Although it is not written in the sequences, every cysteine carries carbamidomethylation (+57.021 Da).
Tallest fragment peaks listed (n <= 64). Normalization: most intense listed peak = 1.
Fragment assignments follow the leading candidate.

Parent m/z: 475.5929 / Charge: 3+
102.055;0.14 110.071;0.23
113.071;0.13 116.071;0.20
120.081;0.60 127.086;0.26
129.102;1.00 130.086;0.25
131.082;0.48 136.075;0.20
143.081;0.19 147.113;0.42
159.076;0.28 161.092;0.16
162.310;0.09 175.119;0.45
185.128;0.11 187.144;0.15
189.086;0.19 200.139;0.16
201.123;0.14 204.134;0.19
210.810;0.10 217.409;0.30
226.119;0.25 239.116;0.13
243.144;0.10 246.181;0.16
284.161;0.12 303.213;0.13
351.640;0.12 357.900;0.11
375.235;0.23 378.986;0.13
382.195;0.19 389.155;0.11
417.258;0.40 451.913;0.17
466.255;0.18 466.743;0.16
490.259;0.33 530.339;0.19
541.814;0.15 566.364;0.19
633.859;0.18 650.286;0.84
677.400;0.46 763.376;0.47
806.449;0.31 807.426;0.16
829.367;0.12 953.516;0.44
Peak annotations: 175.119 [y1 +R]; 303.213 [y2 +K]; 417.258 [y3 +N]; 530.339 [y4 +I]; 677.400 [y5 +F]; 806.449 [y6 +E]; 953.516 [y7 +F]; 633.859 [y10++ +ANK]; 451.913 [y11+++ +S]; 159.076 [b2 +AS]; 131.082 [a2]; 102.055 [immonium E]; 120.081 [immonium F]
First choice: ASANKFEFINKR (prob. 0.99)
Modified residues: none | Formula: C64H101N19O18 | Matched intensity: 33% | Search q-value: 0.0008 | Source protein: Chaperone DnaK (H312_03534, A0A059EWH9) | Residues: 626-637 | Protein's organism: Anncaliia algerae | Order not fixed by the main ion series: A3-K5

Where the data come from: Sample organism: Anncaliia algerae. Experimental condition: material: purified polar tubes from germinated spores; extract: total extract: 2.5% SDS with 100 mM DTT. The protein sample was treated with trypsin for digestion. The instrument was Q Exactive HF, and the fragmentation method was HCD.